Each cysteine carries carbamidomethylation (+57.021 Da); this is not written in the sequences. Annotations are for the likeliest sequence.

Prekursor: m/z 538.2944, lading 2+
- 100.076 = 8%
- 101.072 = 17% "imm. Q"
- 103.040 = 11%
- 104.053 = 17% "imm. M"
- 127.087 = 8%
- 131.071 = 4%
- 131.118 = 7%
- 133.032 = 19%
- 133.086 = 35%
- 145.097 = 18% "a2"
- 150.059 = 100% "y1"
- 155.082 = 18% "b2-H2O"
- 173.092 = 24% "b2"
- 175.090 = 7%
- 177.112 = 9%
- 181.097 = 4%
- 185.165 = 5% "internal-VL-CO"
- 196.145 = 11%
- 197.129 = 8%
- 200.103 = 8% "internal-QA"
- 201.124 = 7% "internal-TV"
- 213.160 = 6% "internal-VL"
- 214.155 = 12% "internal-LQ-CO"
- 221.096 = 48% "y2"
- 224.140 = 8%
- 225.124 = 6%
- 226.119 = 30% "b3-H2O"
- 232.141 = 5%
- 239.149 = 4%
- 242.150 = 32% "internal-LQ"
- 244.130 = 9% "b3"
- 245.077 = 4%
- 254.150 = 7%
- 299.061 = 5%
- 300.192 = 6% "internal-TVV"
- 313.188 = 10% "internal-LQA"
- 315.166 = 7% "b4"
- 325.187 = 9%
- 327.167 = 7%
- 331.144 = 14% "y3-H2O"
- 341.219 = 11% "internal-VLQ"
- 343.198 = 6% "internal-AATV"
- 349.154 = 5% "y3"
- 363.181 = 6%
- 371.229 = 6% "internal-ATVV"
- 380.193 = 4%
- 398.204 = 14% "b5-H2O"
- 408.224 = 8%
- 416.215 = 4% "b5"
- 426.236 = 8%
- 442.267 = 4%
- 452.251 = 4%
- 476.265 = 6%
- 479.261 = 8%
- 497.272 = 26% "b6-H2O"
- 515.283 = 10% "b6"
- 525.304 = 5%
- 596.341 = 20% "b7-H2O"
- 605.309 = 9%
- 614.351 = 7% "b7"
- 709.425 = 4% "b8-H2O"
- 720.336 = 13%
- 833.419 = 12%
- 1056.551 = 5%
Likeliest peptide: ATAATVVLQAM - confident, 99%
Modified residues: none
Chemical formula: C46H82N12O15S
Share of listed intensity explained: 65%
Backbone bonds with an ion: 9 of 10
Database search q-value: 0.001
From protein: Son DNA binding protein (Son, H9KV00)
Residues: 2447-2457
Organism: Mus musculus
Order not fixed by the main ion series: A1-T2

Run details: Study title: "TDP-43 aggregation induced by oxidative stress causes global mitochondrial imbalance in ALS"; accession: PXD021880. The material is from Mus musculus. Protease for the digest: trypsin. Data acquired on Q Exactive HF. Peaks come from MaxQuant's processed lists, in which most multiply charged fragments are given as 1+.